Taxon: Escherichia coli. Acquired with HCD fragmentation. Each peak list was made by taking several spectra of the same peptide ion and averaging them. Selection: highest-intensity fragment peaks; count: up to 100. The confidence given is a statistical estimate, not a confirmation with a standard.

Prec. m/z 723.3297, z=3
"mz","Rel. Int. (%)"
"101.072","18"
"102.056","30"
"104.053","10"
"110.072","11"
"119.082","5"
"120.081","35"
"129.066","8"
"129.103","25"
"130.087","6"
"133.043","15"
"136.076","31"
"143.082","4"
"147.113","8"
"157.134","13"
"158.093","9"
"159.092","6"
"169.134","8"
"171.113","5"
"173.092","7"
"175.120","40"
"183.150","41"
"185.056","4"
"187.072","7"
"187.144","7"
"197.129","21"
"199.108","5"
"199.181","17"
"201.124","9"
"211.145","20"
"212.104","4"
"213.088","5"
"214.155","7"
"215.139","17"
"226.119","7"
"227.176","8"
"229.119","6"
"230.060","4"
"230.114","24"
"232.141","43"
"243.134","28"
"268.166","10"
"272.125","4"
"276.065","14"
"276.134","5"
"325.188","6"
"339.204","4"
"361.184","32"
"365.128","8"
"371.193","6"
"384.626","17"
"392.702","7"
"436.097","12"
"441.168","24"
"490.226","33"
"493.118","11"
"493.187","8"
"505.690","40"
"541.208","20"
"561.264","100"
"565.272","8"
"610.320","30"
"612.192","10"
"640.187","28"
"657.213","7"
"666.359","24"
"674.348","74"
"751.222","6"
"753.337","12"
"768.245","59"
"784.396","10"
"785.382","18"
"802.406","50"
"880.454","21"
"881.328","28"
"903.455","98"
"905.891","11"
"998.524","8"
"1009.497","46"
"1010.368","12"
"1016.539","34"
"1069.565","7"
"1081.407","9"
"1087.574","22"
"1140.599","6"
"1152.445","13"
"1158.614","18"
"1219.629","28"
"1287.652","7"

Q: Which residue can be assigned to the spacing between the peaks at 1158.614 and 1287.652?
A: The gap comes to 129.038. The residue that fits is glutamate (E), residue mass 129.043.

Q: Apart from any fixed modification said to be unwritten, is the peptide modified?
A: Yes. On the peptide: carbamidomethylation on C1 and carbamidomethylation on C3.

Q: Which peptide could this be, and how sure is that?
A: C[Carbamidomethyl]DC[Carbamidomethyl]GFQLEAALTQIAEEGR, confident, 99%

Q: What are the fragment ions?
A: imm Q at 101.072, imm E at 102.056, imm F at 120.081, a1 at 133.043, int AA at 143.082, y1-NH3 at 158.093, y1 at 175.120, int EG at 187.072, int LT-CO at 187.144, int LT-H2O at 197.129, int TQ-H2O at 212.104, int LT at 215.139, int TQ at 230.114, y2 at 232.141, int LE at 243.134, int EAA at 272.125, b2 at 276.065, int FQ at 276.134, y3 at 361.184, int C[Carbamidomethyl]GF at 365.128, int QLE at 371.193, y7-H2O 2+ at 392.702, b3 at 436.097, y4 at 490.226, b4 at 493.118, int C[Carbamidomethyl]GFQ at 493.187, y5 at 561.264, a5 at 612.192, b5 at 640.187, y6 at 674.348, b6-NH3 at 751.222, b6 at 768.245, y7-H2O at 784.396, y7-NH3 at 785.382, y7 at 802.406, b7 at 881.328, y8 at 903.455, y9-H2O at 998.524, b8 at 1010.368, y9 at 1016.539, y10-H2O at 1069.565, b9 at 1081.407, y10 at 1087.574, y11-H2O at 1140.599, b10 at 1152.445, y11 at 1158.614, y12 at 1287.652

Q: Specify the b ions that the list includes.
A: b2, b3, b4, b5, b6, b7, b8, b9 and b10.

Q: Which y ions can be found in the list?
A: y1, y2, y3, y4, y5, y6, y7, y8, y9, y10, y11 and y12.

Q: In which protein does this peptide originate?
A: GTP cyclohydrolase-2 (ribA, P0A7I7), residues 65 to 83.